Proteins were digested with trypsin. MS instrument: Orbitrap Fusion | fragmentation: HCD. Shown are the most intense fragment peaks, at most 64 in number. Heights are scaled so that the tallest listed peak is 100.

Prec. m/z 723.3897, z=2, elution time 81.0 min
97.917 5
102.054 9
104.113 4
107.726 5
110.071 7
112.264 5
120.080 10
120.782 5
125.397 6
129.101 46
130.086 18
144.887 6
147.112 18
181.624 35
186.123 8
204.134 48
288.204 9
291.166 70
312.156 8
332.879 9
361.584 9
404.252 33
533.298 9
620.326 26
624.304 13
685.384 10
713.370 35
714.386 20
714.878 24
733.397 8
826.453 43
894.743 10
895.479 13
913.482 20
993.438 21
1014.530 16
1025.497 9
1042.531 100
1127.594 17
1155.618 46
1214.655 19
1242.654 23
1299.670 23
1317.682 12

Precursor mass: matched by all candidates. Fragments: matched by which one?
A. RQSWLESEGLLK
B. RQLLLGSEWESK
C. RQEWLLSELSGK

Answer: C
The b and y ion matches total 2 for A, 2 for B and 14 for C.

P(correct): 99%
What each peak is: 147.112 [y1 +K], 204.134 [y2 +G], 291.166 [y3 +S], 404.252 [y4 +L], 533.298 [y5 +E], 620.326 [y6 +S], 733.397 [y7 +L], 713.370 [b5], 826.453 [b6 +L], 913.482 [b7 +S], 1042.531 [b8 +E], 1155.618 [b9 +L], 1242.654 [b10 +S], 1299.670 [b11 +G], 129.101 [y1-H2O], 130.086 [y1-NH3], 186.123 [y2-H2O], 895.479 [b7-H2O], 1025.497 [b8-NH3], 1014.530 [a8], 1214.655 [a10], 714.386 [precursor-H2O(2+)], 714.878 [precursor-NH3(2+)], 102.054 [Imm-E]